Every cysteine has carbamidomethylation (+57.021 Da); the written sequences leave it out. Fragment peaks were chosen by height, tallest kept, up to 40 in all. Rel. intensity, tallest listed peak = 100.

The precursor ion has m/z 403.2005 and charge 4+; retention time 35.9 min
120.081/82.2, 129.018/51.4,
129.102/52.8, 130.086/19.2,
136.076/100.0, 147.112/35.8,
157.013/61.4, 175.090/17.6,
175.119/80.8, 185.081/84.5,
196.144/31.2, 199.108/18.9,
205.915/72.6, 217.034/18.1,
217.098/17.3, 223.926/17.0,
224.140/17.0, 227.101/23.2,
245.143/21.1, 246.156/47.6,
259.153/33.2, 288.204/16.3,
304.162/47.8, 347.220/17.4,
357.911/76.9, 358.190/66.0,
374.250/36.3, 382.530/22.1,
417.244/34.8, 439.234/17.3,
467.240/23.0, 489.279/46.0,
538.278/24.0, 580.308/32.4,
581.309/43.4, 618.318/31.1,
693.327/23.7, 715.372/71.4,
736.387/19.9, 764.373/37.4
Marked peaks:
  175.12 y1 +R
  246.16 y2 +A
  374.25 y3 +K
  489.28 y4 +D
  245.14 y4^2+
  618.32 y5 +E
  715.37 y6 +P
  358.19 y6^2+
  175.09 a2
  467.24 int(FRY)
  538.28 int(AFRY)
  120.08 imm F
  136.08 imm Y
Top candidate: MAFRYPEPEDKAR
Reliability: 99%
Molecular formula: C71H108N20O21S; Precursor mass error: +0.6 ppm; Explained intensity: 41%; Bond coverage: 6 of 12; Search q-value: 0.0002; Protein's organism: Mus musculus; Observed mass: 1608.773 Da

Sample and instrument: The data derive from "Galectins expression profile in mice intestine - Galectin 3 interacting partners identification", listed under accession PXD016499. Origin (species): Mus musculus. Jejunum enterocyte lysates (Triton X-100/NP40); lactose-agarose pull-down with on-bead trypsin/LysC digestion, or Gal3-His Ni-NTA pull-down, SDS-PAGE band, in-gel digestion, StageTip desalting; nanoLC-MS/MS on Q Exactive HF-X or Orbitrap Fusion. Experimental condition: strain: C57BL/6; material: jejunum enterocytes. Proteins were cut into peptides with trypsin. Fragmentation technique: HCD.